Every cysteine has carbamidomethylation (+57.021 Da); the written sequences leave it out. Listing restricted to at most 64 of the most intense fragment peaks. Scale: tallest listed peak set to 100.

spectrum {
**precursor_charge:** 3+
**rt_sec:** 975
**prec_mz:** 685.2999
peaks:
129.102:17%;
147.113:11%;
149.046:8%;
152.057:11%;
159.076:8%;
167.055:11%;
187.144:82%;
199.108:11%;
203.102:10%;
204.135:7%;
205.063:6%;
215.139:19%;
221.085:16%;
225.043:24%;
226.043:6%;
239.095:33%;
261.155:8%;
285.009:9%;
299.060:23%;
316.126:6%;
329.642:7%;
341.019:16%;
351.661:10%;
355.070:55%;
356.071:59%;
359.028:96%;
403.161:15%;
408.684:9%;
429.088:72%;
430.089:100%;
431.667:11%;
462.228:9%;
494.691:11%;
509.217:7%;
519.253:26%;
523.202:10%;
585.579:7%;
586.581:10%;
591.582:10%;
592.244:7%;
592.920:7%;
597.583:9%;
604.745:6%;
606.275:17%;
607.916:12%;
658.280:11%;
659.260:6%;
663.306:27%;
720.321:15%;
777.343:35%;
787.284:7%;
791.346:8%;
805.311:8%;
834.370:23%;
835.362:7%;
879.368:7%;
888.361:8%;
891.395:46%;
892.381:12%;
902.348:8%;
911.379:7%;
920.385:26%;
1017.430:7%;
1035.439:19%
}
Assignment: TLPTGSGGSGGM[+15.9949]GSGGGGGSGGGSGGK (moderate, 65%); or TLP[+15.9949]TGSGGSGGMGSGGGGGSGGGSGGK (very weak, 30%)
Localization is not certain.
Source protein: Ras/Rap GTPase-activating protein SynGAP (SYNGAP1, Q96PV0)
Residues: 366-392
Organism: Homo sapiens
Observed mass: 2052.878 Da
Labelled peaks, taking the likeliest candidate: 147.113 (y1) | 204.135 (y2) | 261.155 (y3) | 462.228 (y6) | 519.253 (y7) | 606.275 (y8) | 663.306 (y9) | 720.321 (y10) | 777.343 (y11) | 834.370 (y12) | 891.395 (y13) | 1035.439 (y15) | 920.385 (y25++) | 215.139 (b2) | 129.102 (y1-H2O) | 351.661 (y10-H2O++) | 408.684 (y12-H2O++) | 1017.430 (y15-H2O) | 509.217 (y15-H2O++) | 911.379 (y25-H2O++) | 187.144 (a2)

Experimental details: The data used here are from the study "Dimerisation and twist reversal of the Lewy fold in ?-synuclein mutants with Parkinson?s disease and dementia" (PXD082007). This sample is of Homo sapiens origin. Sample conditions: material: brain; extract: sarkosyl-insoluble fraction; method: label-free LC-MS/MS, Q Exactive Plus. Enzyme: trypsin. Dissociation method: HCD.